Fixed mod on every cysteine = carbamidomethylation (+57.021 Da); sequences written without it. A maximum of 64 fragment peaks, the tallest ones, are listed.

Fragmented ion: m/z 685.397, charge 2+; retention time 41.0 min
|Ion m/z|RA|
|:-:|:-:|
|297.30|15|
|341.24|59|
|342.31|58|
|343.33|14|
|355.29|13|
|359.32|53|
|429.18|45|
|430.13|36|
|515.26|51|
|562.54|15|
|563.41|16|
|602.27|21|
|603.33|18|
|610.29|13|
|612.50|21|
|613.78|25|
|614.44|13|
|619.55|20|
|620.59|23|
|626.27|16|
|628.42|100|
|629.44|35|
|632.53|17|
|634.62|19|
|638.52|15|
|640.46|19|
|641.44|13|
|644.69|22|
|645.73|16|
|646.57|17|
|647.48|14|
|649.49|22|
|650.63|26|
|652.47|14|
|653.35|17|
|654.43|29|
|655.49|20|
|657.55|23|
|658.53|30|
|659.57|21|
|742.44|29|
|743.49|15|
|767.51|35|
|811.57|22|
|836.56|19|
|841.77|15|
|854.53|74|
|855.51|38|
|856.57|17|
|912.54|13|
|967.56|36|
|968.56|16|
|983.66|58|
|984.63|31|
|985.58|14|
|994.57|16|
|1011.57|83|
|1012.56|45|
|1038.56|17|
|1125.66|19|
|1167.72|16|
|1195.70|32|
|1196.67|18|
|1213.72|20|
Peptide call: LNSAISRLGVPSR - confident, 99%
Mods: none
Chemical formula: C58H104N20O18
Calculated mass: 1368.7837 Da
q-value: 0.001
Protein's organism: Pseudomonas putida
Order taken from the database: L1-A4, I5-R7, P11-S12
Peak annotations:
ion	m/z
y3-H2O	341.24
y3	359.32
y5	515.26
y6	628.42
y6 isotope	629.44
b7	742.44
b7 isotope	743.49
b9	912.54
y9	984.63
y9 isotope	985.58
b10-NH3	994.57
b10	1011.57
b10 isotope	1012.56
y11-NH3	1125.66
a12	1167.72
b12	1195.70
b12 isotope	1196.67

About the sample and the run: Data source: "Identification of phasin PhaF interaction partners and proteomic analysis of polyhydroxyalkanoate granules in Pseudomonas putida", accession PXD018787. Organism(s): Pseudomonas putida KT2440. Pull-down eluates or isolated PHA granules run briefly on SDS-PAGE, two gel slices trypsin-digested; nanoLC on Acclaim PepMap C18 (110 min gradient), LTQ-Orbitrap Velos positive mode, top-15 CID. Recorded for this sample: strain: KT2440; material: soluble cell lysate, Ni-Sepharose eluate; treatment: His6-PhaF bait pull-down; medium: M63 nitrogen-limited minimal medium with 15 mM sodium octanoate; time: 24 hours; extract: Ni-Sepharose affinity elution. Enzymatic digestion was performed using trypsin. Acquisition details: instrument LTQ Orbitrap Velos, fragmentation CID. MS2 resolution: low (0.5 m/z tolerance).